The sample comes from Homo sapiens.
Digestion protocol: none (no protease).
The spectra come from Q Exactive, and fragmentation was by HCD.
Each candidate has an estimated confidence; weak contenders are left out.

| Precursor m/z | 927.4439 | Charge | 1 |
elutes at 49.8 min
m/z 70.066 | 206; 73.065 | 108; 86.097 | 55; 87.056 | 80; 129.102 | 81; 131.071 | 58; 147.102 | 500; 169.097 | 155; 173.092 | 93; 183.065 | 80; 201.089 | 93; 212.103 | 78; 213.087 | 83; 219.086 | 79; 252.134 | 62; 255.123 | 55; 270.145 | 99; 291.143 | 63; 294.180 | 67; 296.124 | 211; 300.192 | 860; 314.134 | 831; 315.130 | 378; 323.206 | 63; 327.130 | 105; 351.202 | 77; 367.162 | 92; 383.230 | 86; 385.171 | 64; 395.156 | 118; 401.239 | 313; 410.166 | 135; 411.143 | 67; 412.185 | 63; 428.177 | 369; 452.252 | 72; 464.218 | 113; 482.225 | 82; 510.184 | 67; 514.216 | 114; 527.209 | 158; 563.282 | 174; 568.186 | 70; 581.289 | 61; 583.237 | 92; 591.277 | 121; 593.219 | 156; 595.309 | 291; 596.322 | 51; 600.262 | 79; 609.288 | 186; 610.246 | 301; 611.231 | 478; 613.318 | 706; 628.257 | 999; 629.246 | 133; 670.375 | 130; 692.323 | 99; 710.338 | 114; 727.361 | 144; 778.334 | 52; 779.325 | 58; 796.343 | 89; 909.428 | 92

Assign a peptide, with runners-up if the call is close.
AENPDTPAL 0.99

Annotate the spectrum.
300.192 = y3 | 401.239 = y4 | 613.318 = y6 | 727.361 = y7 | 201.089 = b2 | 315.130 = b3 | 412.185 = b4 | 527.209 = b5 | 628.257 = b6 | 796.343 = b8 | 383.230 = y4-H2O | 595.309 = y6-H2O | 710.338 = y7-NH3 | 395.156 = b4-NH3 | 510.184 = b5-NH3 | 610.246 = b6-H2O | 611.231 = b6-NH3 | 778.334 = b8-H2O | 779.325 = b8-NH3 | 173.092 = a2 | 600.262 = a6 | 909.428 = precursor-H2O | 169.097 = internal PA | 212.103 = internal NP | 213.087 = internal PD | 252.134 = internal TPA-H2O | 270.145 = internal TPA | 296.124 = internal PDT-H2O | 314.134 = internal PDT | 327.130 = internal NPD | 385.171 = internal DTPA | 428.177 = internal NPDT | 482.225 = internal PDTPA | 70.066 = imm P | 86.097 = imm L/I | 87.056 = imm N

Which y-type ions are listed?
y3, y4, y6 and y7.

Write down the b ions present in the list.
b2, b3, b4, b5, b6 and b8.